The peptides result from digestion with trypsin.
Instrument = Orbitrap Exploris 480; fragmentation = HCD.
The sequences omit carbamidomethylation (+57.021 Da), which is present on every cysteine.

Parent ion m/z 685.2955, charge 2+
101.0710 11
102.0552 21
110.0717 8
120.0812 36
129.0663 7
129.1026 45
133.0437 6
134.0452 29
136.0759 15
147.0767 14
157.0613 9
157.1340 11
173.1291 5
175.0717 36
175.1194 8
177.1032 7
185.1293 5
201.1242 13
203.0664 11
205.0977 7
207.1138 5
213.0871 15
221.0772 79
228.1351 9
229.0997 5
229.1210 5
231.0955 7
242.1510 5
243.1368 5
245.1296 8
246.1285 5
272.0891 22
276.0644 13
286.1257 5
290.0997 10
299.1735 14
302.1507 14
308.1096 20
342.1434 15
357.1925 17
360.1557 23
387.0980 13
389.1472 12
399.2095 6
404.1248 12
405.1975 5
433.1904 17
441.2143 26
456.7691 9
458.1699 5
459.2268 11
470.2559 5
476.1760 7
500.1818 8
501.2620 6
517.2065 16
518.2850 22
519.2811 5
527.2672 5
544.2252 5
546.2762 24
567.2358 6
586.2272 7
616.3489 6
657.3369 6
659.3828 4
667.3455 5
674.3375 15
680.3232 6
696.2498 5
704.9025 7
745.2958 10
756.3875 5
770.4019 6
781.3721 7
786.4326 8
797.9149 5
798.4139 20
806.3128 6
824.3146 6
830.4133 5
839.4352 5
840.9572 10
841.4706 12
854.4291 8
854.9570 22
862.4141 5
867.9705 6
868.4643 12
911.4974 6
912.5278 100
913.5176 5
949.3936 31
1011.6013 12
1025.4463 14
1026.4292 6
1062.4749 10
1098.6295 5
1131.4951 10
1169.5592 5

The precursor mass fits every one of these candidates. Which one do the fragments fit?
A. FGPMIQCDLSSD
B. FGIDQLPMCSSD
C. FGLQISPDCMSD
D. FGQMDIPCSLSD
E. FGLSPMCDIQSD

Answer: A
b and y ion matches: 12 for A, 6 for B, 3 for C, 4 for D and 3 for E.

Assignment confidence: 0.99
Peaks accounted for:
ion	m/z
immonium Q	101.0710
immonium F	120.0812
immonium C(cam)	133.0437
y1	134.0452
a2	177.1032
y2-H2O	203.0664
b2	205.0977
y2	221.0772
y3-H2O	290.0997
b3	302.1507
y3	308.1096
int(CDL)	389.1472
int(GPMI)	399.2095
int(QCD)	404.1248
a4	405.1975
b4	433.1904
int(IQCD)	517.2065
b5	546.2762
b6	674.3375
y6	696.2498
y7	824.3146
b8	949.3936
b9	1062.4749
b10-H2O	1131.4951